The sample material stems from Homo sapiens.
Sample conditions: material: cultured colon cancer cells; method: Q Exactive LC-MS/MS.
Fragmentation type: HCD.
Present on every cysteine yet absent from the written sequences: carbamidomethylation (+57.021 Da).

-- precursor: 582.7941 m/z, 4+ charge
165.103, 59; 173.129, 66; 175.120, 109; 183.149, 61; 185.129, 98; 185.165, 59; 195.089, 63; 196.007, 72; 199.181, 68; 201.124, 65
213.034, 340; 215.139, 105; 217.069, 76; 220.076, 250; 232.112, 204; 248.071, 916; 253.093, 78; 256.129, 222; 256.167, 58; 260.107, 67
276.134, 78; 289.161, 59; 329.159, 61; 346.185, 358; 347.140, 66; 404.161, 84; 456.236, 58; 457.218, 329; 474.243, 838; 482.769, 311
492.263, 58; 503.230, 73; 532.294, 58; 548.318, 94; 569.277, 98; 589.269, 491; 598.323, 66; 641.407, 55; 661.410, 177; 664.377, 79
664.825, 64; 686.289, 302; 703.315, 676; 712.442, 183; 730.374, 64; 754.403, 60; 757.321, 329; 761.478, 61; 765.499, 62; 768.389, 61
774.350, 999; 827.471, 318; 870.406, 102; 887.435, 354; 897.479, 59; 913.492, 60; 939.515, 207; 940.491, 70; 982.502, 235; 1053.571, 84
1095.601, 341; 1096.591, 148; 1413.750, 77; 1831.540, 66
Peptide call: SCVGVFQHGKVEIIANDQGNR (secure, 99%)
PTMs: only the fixed ones
Monoisotopic mass: 2327.1441 Da
Mass error: +1.4 ppm
Bond coverage: 14 of 20
Precursor neutral mass: 2327.147 Da
Residues the ladder does not order: S1-C2, F6-H8, G9-E12
Peak annotations: y1 = 175.120; internal IA = 185.129; internal HG = 195.089; a2 = 220.076; internal CV-CO = 232.112; b2 = 248.071; internal VGV = 256.167; internal CV = 260.107; internal FQ = 276.134; y2 = 289.161; y3-NH3 = 329.159; y3 = 346.185; b3 = 347.140; b4 = 404.161; y4-H2O = 456.236; y4-NH3 = 457.218; y4 = 474.243; b5 = 503.230; y5 = 589.269; b12^2 = 664.825; y6-NH3 = 686.289; y6 = 703.315; y7-NH3 = 757.321; y7 = 774.350; y8-NH3 = 870.406; y8 = 887.435; y9-H2O = 982.502; y13 = 1413.750